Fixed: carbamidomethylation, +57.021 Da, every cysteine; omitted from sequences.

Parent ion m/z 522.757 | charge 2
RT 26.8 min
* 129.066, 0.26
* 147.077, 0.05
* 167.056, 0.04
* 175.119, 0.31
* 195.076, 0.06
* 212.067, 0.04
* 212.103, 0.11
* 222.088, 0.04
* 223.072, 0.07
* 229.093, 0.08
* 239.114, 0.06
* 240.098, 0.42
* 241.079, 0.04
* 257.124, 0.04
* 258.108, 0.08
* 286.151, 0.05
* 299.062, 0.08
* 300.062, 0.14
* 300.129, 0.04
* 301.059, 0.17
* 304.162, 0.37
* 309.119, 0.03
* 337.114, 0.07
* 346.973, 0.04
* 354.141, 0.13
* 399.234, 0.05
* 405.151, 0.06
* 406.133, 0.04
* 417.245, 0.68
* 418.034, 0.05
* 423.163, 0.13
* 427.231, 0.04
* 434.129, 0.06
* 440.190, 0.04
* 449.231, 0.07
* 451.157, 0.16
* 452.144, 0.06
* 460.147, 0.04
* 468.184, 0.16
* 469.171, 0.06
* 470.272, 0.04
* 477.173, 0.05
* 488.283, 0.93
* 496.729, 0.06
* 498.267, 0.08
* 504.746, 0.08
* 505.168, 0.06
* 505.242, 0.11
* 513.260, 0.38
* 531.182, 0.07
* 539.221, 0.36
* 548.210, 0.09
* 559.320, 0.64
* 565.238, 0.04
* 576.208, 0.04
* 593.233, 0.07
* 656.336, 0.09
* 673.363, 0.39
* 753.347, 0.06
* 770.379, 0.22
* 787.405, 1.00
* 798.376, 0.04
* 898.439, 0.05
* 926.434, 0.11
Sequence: Q[Deamidated]QNNAALER
Certainty: high
Molecular formula: C41H69N15O17 | Intensity explained: 66% | Protein match: Chloride intracellular channel protein 5 (CLIC5, Q9NZA1) | Position in protein: 290-298 | Measured neutral mass: 1043.499 Da | Stretches of unproven order: Q1-Q2
Fragment annotation: {"y_1": 175.119, "int NN": 229.093, "b_2-H2O": 240.098, "b_2-NH3": 241.079, "int NAA": 257.124, "b_2": 258.108, "y_2-H2O": 286.151, "int NNA": 300.129, "y_2": 304.162, "b_3-H2O": 354.141, "y_3-H2O": 399.234, "y_3": 417.245, "y_8-H2O++": 449.231, "b_4-H2O": 468.184, "b_4-NH3": 469.171, "y_4-H2O": 470.272, "y_4": 488.283, "b_5-H2O": 539.221, "y_5": 559.320, "y_6-NH3": 656.336, "y_6": 673.363, "y_7-NH3": 770.379, "y_7": 787.405, "y_8-NH3": 898.439}

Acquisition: This sample is of Homo sapiens origin. Protein cleavage by trypsin. Dissociation method: HCD.